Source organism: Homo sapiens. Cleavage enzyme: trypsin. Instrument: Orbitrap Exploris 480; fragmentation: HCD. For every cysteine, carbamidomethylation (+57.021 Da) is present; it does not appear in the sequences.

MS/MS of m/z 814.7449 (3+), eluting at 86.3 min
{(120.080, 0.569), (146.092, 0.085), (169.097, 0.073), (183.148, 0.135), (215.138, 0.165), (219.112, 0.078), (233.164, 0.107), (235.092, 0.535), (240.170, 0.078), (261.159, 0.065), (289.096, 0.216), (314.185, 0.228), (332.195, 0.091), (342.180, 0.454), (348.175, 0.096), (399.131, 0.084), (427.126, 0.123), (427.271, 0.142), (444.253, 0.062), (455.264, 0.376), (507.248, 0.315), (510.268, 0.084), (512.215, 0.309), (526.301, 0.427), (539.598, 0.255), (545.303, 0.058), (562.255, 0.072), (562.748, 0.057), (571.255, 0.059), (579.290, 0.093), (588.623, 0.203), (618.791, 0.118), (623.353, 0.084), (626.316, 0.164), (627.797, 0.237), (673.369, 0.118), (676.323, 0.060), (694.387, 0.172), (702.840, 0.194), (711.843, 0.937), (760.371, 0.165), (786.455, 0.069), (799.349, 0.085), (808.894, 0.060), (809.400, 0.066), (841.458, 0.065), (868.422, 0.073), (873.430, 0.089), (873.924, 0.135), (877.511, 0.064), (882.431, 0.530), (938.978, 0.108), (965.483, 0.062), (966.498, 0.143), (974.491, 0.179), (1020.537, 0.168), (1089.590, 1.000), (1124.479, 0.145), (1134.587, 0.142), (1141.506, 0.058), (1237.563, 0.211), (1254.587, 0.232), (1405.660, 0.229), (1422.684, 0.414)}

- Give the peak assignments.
  y2 +TD = 235.09; y3 +I = 348.18; y9 = 1020.54; b2 +QC = 289.10; b6 = 799.35; b10 = 1141.51; b10^2 = 571.26; b11 +L = 1254.59; b11^2 = 627.80; b12^2 +P = 676.32; b13 +A = 1422.68; b13^2 = 711.84; b14^2 +P = 760.37; b15^2 +P = 808.89; b16^2 +F = 882.43; b17^2 +I = 938.98; b18^2 +A = 974.49; b10-17 = 1124.48; b10-18^2 = 562.26; b10-17^2 = 562.75; b11-17 = 1237.56; b11-18^2 = 618.79; b13-17 = 1405.66; b13-18^2 = 702.84; b16-18^2 = 873.43; b16-17^2 = 873.92; b18-18^2 = 965.48; int PA = 169.10; int IT = 215.14; int AF = 219.11; int FI-28 = 233.16; int FI = 261.16; int FIA = 332.20; int PPF = 342.18; int PPFI = 455.26; int PAPPF = 510.27; int PPFIA = 526.30; int PAPPFI = 623.35; int PPFIAF = 673.37; imm(F) = 120.08; b15^2 M+1 = 809.40

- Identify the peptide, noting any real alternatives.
  QCPLYHPSSALPAPPFIAFITD
Certainty: secure

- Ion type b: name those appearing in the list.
  b2, b6, b10, b11, b12, b13, b14, b15, b16, b17 and b18.

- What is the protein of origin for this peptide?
  Sialate O-acetylesterase (SIAE, Q9HAT2), residues 491 to 512.

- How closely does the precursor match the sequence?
  Calculated m/z 814.7436 implies an error of +1.6 ppm.